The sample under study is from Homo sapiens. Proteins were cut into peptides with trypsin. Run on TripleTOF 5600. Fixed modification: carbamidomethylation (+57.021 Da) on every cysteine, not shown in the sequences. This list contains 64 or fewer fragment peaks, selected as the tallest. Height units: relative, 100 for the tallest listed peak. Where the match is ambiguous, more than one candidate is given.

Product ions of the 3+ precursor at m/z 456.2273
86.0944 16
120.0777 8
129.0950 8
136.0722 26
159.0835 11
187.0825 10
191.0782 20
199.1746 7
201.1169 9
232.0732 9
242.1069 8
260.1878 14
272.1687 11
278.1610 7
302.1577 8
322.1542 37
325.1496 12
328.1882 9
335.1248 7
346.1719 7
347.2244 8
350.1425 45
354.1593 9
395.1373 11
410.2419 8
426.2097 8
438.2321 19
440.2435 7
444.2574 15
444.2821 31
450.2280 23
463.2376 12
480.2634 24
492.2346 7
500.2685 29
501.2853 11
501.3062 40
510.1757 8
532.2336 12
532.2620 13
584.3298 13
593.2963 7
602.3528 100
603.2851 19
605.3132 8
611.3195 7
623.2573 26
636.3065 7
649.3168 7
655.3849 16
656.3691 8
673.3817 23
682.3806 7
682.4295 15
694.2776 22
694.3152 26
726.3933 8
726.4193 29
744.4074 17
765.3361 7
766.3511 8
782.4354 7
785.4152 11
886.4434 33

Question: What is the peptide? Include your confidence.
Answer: YWLCAATGPSIK (0.99)

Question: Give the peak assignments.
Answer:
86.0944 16 imm(L/I)
120.0777 8 ?
129.0950 8 ?
136.0722 26 ?
159.0835 11 ?
187.0825 10 ?
191.0782 20 ?
199.1746 7 ?
201.1169 9 ?
232.0732 9 internal-CA
242.1069 8 ?
260.1878 14 ?
272.1687 11 ?
278.1610 7 ?
302.1577 8 y9+++
322.1542 37 a2
325.1496 12 ?
328.1882 9 y7-H2O++
335.1248 7 ?
346.1719 7 ?
347.2244 8 y3
350.1425 45 ?
354.1593 9 ?
395.1373 11 ?
410.2419 8 ?
426.2097 8 ?
438.2321 19 ?
440.2435 7 ?
444.2574 15 ?
444.2821 31 y4
450.2280 23 precursor-H2O+++
463.2376 12 b3
480.2634 24 ?
492.2346 7 ?
500.2685 29 y10-H2O++
501.2853 11 ?
501.3062 40 y5
510.1757 8 ?
532.2336 12 ?
532.2620 13 ?
584.3298 13 y6-H2O
593.2963 7 y11-H2O++
602.3528 100 y6
603.2851 19 ?
605.3132 8 ?
611.3195 7 ?
623.2573 26 b4
636.3065 7 ?
649.3168 7 ?
655.3849 16 y7-H2O
656.3691 8 y7-NH3
673.3817 23 y7
682.3806 7 ?
682.4295 15 ?
694.2776 22 ?
694.3152 26 b5
726.3933 8 ?
726.4193 29 y8-H2O
744.4074 17 ?
765.3361 7 b6
766.3511 8 ?
782.4354 7 ?
785.4152 11 ?
886.4434 33 y9-H2O